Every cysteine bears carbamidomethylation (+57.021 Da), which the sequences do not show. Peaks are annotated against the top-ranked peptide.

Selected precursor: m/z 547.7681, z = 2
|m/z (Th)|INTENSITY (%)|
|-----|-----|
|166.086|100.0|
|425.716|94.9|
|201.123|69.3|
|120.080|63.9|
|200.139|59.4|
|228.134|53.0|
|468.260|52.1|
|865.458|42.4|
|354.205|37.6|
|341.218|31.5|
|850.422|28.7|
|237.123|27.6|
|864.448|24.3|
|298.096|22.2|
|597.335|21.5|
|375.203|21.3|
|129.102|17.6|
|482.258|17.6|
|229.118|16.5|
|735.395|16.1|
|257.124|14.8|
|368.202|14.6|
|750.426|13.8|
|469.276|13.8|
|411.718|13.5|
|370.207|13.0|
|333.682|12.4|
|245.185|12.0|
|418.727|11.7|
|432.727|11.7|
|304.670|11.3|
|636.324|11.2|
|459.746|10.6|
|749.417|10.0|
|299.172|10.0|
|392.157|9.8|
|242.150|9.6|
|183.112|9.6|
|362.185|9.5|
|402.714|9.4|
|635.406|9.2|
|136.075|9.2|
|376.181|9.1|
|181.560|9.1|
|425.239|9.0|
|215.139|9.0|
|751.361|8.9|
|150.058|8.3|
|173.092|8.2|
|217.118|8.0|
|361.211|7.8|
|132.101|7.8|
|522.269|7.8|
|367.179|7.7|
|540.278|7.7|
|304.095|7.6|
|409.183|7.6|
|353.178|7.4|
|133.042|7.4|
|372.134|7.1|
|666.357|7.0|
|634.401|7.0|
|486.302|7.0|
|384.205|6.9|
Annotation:
120.080: immonium F
133.042: immonium C(cam)
166.086: y(1)
200.139: a(2)
228.134: b(2)
237.123: y(2)
341.218: b(3)
370.207: internal IQQ
469.276: b(4)
597.335: b(5)
Proposed sequence: NLIQQCTAF (prob. 99%)
Modifications: only the fixed ones
Calculated monoisotopic mass: 1093.5226 Da
Share of listed intensity explained: 31%
Species: Homo sapiens
Precursor neutral mass: 1093.522 Da

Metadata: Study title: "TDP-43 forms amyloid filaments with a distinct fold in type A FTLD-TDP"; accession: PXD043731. Organism of origin: Homo sapiens. The protein sample was treated with chymotrypsin for digestion. Acquisition details: instrument Orbitrap Eclipse, fragmentation HCD.